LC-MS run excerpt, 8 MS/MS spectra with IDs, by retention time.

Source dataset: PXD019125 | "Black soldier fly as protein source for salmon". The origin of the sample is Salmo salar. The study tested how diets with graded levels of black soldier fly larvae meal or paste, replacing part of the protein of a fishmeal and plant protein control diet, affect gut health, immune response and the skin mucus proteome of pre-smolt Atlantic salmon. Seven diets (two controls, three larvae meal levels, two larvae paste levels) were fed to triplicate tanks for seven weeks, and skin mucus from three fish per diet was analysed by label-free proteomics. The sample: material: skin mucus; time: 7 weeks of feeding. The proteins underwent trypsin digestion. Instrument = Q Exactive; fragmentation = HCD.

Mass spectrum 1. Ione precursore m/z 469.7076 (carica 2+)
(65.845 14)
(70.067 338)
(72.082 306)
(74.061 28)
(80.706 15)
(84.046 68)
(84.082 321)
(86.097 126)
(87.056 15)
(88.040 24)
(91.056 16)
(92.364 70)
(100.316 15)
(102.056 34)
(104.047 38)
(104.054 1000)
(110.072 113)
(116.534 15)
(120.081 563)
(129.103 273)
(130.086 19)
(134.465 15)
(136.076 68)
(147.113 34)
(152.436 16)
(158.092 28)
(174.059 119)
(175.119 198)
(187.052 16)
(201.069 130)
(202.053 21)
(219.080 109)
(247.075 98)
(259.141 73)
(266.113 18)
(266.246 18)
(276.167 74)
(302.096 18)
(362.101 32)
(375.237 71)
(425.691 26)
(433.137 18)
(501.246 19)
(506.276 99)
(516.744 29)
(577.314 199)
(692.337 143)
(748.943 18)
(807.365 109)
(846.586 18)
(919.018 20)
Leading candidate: MDDAMVTR, probability 99%
Modified residues: none
Chemical formula: C36H63N11O14S2
Calculated monoisotopic mass: 937.3997 Da
Precursor mass error: +1.0 ppm
Explained intensity: 50%
Observed mass: 937.401 Da
Order taken from the database: none
Labelled peaks:
| m/z | ion |
|---|---|
| 175.119 | y1 |
| 276.167 | y2 |
| 375.237 | y3 |
| 506.276 | y4 |
| 577.314 | y5 |
| 692.337 | y6 |
| 807.365 | y7 |
| 247.075 | b2 |
| 362.101 | b3 |
| 433.137 | b4 |
| 158.092 | y1-NH3 |
| 259.141 | y2-NH3 |
| 219.080 | a2 |
| 302.096 | int(DDA) |
| 72.082 | V immonium |
| 74.061 | T immonium |
| 88.040 | D immonium |
| 104.054 | M immonium |

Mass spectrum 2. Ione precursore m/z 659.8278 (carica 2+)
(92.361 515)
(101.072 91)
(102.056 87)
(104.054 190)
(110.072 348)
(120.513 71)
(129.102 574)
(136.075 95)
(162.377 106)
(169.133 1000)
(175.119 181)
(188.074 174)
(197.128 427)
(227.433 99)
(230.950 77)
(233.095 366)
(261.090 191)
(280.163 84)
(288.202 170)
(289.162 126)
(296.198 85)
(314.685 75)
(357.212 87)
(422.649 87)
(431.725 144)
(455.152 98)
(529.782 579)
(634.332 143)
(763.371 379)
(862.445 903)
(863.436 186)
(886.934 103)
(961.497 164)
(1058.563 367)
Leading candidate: MEPVVEEMRAK, probability 99%
Modified residues: none
Chemical formula: C55H95N15O18S2
Calculated monoisotopic mass: 1317.6421 Da
Precursor mass error: -0.8 ppm
Explained intensity: 67%
Protein: Apolipoprotein A-I (APOA1, B5XBH3)
Protein positions: 161-171
Organism: Salmo salar
Observed mass: 1317.641 Da
Order taken from the database: M1-E2, E7-K11
Labelled peaks:
| m/z | ion |
|---|---|
| 634.332 | y5 |
| 763.371 | y6 |
| 862.445 | y7 |
| 431.725 | y7(2+) |
| 961.497 | y8 |
| 1058.563 | y9 |
| 529.782 | y9(2+) |
| 261.090 | b2 |
| 129.102 | y1-H2O |
| 233.095 | a2 |
| 169.133 | int(PV-CO) |
| 197.128 | int(PV) |
| 296.198 | int(PVV) |
| 102.056 | E immonium |
| 104.054 | M immonium |

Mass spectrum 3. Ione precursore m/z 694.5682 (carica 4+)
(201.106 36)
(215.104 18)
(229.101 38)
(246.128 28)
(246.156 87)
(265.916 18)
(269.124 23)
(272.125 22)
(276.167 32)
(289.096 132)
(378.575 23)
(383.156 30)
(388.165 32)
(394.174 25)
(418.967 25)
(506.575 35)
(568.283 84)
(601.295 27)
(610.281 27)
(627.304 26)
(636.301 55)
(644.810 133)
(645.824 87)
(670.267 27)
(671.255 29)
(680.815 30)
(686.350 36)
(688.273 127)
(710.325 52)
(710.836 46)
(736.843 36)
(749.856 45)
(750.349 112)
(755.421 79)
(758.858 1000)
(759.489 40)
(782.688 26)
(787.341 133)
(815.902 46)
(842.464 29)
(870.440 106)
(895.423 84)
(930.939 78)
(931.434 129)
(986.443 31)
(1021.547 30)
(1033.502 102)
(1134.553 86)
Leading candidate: C(cam)QVQDGVQAC(cam)IPMSTGTC(cam)HVSGARR, probability 90%
Modified residues: carbamidomethylation on C1, carbamidomethylation on C10 and carbamidomethylation on C18
Chemical formula: C109H183N39O38S4
Calculated monoisotopic mass: 2774.2469 Da
Precursor mass error: -1.2 ppm
Explained intensity: 65%
Observed mass: 2774.244 Da
Order taken from the database: C1-Q2, Q4-G6, C10-I11, T15-R25
Labelled peaks:
| m/z | ion |
|---|---|
| 601.295 | y11(2+) |
| 644.810 | y12(2+) |
| 710.325 | y13(2+) |
| 758.858 | y14(2+) |
| 895.423 | y16(2+) |
| 930.939 | y17(2+) |
| 289.096 | b2 |
| 388.165 | b3 |
| 688.273 | b6 |
| 787.341 | b7 |
| 986.443 | b9 |
| 636.301 | y12-NH3(2+) |
| 749.856 | y14-H2O(2+) |
| 750.349 | y14-NH3(2+) |
| 670.267 | b6-H2O |
| 671.255 | b6-NH3 |
| 201.106 | int(PM-CO) |
| 229.101 | int(PM) |
| 272.125 | int(DGV) |
| 931.434 | y17(2+) 13C |

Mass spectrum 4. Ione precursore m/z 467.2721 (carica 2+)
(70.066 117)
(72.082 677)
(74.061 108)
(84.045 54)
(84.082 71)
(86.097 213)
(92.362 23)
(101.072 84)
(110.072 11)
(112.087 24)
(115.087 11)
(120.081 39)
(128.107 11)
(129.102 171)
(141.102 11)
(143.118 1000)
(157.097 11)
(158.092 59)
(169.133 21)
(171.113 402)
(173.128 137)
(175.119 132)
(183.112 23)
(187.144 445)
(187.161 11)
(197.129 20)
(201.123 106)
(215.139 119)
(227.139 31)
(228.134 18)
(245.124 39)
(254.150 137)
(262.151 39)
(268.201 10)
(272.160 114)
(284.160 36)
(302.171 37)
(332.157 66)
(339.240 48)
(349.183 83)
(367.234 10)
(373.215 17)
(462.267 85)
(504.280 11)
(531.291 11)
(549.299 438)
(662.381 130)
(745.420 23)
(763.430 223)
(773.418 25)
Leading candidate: AVTLSLSSR, probability 99%
Modified residues: none
Chemical formula: C39H72N12O14
Calculated monoisotopic mass: 932.5291 Da
Precursor mass error: +0.6 ppm
Explained intensity: 86%
Protein: Mucin-5AC (LOC106562293, A0ABM3CII3)
Protein positions: 463-471
Organism: Salmo salar
Observed mass: 932.530 Da
Order taken from the database: A1-V2
Labelled peaks:
| m/z | ion |
|---|---|
| 175.119 | y1 |
| 262.151 | y2 |
| 349.183 | y3 |
| 462.267 | y4 |
| 549.299 | y5 |
| 662.381 | y6 |
| 763.430 | y7 |
| 171.113 | b2 |
| 272.160 | b3 |
| 158.092 | y1-NH3 |
| 245.124 | y2-NH3 |
| 332.157 | y3-NH3 |
| 531.291 | y5-H2O |
| 745.420 | y7-H2O |
| 373.215 | y7-H2O(2+) |
| 254.150 | b3-H2O |
| 367.234 | b4-H2O |
| 143.118 | a2 |
| 173.128 | int(VT-CO) |
| 183.112 | int(VT-H2O) |
| 187.144 | int(TL-CO) |
| 197.129 | int(TL-H2O) |
| 201.123 | int(VT) |
| 215.139 | int(TL) |
| 284.160 | int(TLS-H2O) |
| 302.171 | int(TLS) |
| 72.082 | V immonium |
| 74.061 | T immonium |
| 86.097 | L/I immonium |
| 112.087 | R-NH3 immonium |

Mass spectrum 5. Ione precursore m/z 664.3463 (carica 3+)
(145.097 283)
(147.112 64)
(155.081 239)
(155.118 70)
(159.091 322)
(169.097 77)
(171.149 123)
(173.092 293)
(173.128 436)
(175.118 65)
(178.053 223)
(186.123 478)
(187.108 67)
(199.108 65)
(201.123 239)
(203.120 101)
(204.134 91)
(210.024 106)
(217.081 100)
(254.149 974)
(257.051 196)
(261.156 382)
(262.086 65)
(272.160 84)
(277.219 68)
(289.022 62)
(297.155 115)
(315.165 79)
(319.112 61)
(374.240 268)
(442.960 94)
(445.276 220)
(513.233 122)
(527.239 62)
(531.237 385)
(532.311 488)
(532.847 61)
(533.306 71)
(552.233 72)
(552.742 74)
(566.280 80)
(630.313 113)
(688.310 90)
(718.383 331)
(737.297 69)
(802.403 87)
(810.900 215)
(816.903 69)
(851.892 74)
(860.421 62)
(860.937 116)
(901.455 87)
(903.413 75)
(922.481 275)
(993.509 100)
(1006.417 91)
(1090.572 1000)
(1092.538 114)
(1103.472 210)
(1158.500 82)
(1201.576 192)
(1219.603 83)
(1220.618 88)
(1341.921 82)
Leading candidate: ATVVSEGKEPAGFWSALGGK, probability 99%
Modified residues: none
Chemical formula: C90H139N23O28
Calculated monoisotopic mass: 1990.0160 Da
Precursor mass error: +0.5 ppm
Explained intensity: 67%
Protein: Gelsolin (LOC106584171, A0A1S3PAL0)
Protein positions: 573-592
Organism: Salmo salar
Observed mass: 1990.017 Da
Order taken from the database: A1-T2, S5-K8, G12-F13
Labelled peaks:
| m/z | ion |
|---|---|
| 147.112 | y1 |
| 204.134 | y2 |
| 261.156 | y3 |
| 374.240 | y4 |
| 445.276 | y5 |
| 532.311 | y6 |
| 718.383 | y7 |
| 922.481 | y9 |
| 993.509 | y10 |
| 1090.572 | y11 |
| 1219.603 | y12 |
| 810.900 | y16(2+) |
| 173.092 | b2 |
| 272.160 | b3 |
| 901.455 | b9 |
| 186.123 | y2-H2O |
| 187.108 | y2-NH3 |
| 802.403 | y16-NH3(2+) |
| 155.081 | b2-H2O |
| 254.149 | b3-H2O |
| 145.097 | a2 |
| 169.097 | int(PA) |
| 173.128 | int(TV-CO) |
| 201.123 | int(TV) |
| 217.081 | int(SE) |
| 297.155 | int(EGK-H2O) |
| 315.165 | int(EGK) |
| 159.091 | W immonium |

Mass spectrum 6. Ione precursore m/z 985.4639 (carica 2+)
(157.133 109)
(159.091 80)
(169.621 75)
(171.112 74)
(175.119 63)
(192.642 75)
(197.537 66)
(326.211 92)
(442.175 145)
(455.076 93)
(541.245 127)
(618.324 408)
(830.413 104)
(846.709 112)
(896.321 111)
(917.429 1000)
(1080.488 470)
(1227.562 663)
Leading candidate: AIPTC(cam)TVFYPSDGVSAER, probability 90%
Modified residues: carbamidomethylation on C5
Chemical formula: C86H132N22O29S
Calculated monoisotopic mass: 1968.9251 Da
Precursor mass error: -6.0 ppm
Explained intensity: 70%
Observed mass: 1968.913 Da
Order taken from the database: A1-V7, P10-D12, G13-E17
Labelled peaks:
| m/z | ion |
|---|---|
| 175.119 | y1 |
| 618.324 | y6 |
| 917.429 | y9 |
| 1080.488 | y10 |
| 1227.562 | y11 |
| 157.133 | a2 |

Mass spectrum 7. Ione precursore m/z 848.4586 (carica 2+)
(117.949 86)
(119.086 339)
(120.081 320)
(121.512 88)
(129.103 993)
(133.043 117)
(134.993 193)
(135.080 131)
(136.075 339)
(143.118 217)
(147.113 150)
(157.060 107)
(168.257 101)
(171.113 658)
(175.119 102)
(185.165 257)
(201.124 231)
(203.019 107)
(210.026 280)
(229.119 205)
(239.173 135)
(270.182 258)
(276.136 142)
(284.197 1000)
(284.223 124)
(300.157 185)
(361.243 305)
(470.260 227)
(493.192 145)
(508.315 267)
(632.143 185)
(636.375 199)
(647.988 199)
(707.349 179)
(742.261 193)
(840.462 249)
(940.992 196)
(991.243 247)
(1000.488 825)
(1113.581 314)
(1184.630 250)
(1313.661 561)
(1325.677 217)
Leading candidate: IGLVEALC(cam)GFQFTLK, probability 99%
Modified residues: carbamidomethylation on C8
Chemical formula: C79H126N18O21S
Calculated monoisotopic mass: 1694.9066 Da
Precursor mass error: -2.3 ppm
Explained intensity: 65%
Observed mass: 1694.903 Da
Order taken from the database: I1-G2, G9-F10, T13-L14
Labelled peaks:
| m/z | ion |
|---|---|
| 147.113 | y1 |
| 361.243 | y3 |
| 508.315 | y4 |
| 636.375 | y5 |
| 840.462 | y7 |
| 1000.488 | y8 |
| 1113.581 | y9 |
| 1184.630 | y10 |
| 1313.661 | y11 |
| 171.113 | b2 |
| 284.197 | b3 |
| 129.103 | y1-H2O |
| 143.118 | a2 |
| 201.124 | int(VE-CO) |
| 229.119 | int(VE) |
| 270.182 | int(GLV) |
| 276.136 | int(FQ) |
| 300.157 | int(VEA) |
| 493.192 | int(C(cam)GFQ) |
| 120.081 | F immonium |
| 133.043 | C(cam) immonium |

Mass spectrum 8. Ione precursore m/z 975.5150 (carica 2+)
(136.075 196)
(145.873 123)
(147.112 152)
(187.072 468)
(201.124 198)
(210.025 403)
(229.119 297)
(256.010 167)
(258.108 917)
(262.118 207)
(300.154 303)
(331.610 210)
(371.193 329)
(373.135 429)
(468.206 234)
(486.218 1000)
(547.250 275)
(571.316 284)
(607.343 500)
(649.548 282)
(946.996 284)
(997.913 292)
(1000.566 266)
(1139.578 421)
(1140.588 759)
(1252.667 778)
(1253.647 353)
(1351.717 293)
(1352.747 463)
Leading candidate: LDAGEIVIGDGGFVFALEK, probability 90%
Modified residues: none
Chemical formula: C90H140N20O28
Calculated monoisotopic mass: 1949.0146 Da
Precursor mass error: +0.4 ppm
Explained intensity: 56%
Protein: Betaine--homocysteine S-methyltransferase 1 (bhmt, A0A1S3LST5)
Protein positions: 16-34
Organism: Salmo salar
Observed mass: 1949.015 Da
Order taken from the database: L1-D2, G4-E5, G9-V14, F15-E18
Labelled peaks:
| m/z | ion |
|---|---|
| 147.112 | y1 |
| 607.343 | y5 |
| 1139.578 | y11 |
| 1252.667 | y12 |
| 1351.717 | y13 |
| 229.119 | b2 |
| 300.154 | b3 |
| 486.218 | b5 |
| 468.206 | b5-H2O |
| 201.124 | a2 |
| 258.108 | int(AGE) |
| 262.118 | int(GGF) |
| 371.193 | int(AGEI) |
| 373.135 | int(DAGE) |